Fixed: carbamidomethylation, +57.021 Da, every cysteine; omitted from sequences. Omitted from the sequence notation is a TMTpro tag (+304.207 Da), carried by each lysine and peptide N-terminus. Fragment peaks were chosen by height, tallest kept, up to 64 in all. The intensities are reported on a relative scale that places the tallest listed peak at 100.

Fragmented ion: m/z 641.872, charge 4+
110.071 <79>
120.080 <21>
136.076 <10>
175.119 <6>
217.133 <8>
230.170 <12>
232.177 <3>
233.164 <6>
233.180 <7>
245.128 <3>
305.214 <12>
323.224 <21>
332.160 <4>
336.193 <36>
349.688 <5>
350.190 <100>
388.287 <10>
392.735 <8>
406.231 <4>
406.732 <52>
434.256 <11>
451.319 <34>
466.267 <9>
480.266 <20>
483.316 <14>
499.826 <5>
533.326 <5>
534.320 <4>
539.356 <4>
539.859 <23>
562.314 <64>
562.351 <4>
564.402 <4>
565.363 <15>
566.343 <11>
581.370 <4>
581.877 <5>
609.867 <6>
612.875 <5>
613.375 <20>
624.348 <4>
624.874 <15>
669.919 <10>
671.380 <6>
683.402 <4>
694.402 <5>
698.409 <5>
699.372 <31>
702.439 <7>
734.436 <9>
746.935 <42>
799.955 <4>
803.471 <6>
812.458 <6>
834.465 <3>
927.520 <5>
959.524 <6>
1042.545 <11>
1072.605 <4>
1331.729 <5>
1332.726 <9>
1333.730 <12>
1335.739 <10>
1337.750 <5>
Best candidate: EQHLFLPFSYKN[Deamidated]K
Confidence: secure
Modified residues: deamidation on N12 | Molecular formula: C103[13C]21H189N21[15N]6O30 | Theoretical neutral mass: 2563.4620 Da | Explained intensity: 65% | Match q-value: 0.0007 | Protein: Apolipoprotein B-100 (APOB, P04114) | Residues: 263-275 | Species: Homo sapiens
Identified fragments: imm(H) (110.071), imm(F) (120.080), imm(Y) (136.076), internal PF-CO (217.133), internal PF (245.128), intact tag (305.214), internal PFS (332.160), b3++ (350.190), b4++ (406.732), b1+ (434.256), y1+ (451.319), b5++ (480.266), y3++ (499.826), a2+ (534.320), b2+ (562.314), y2+ (566.343), y5++ (624.874), a3+ (671.380), internal SYK (683.402), y6++ (698.409), b3+ (699.372), y7++ (746.935), y8++ (803.471), b4+ (812.458), internal PFSYK (927.520), b5+ (959.524), internal PFSYKN[Deamidated] (1042.545), b6+ (1072.605)

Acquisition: Taxonomy: Homo sapiens. The protein sample was treated with trypsin for digestion. Peptides were fragmented with HCD and the spectra were recorded on Orbitrap Exploris 480.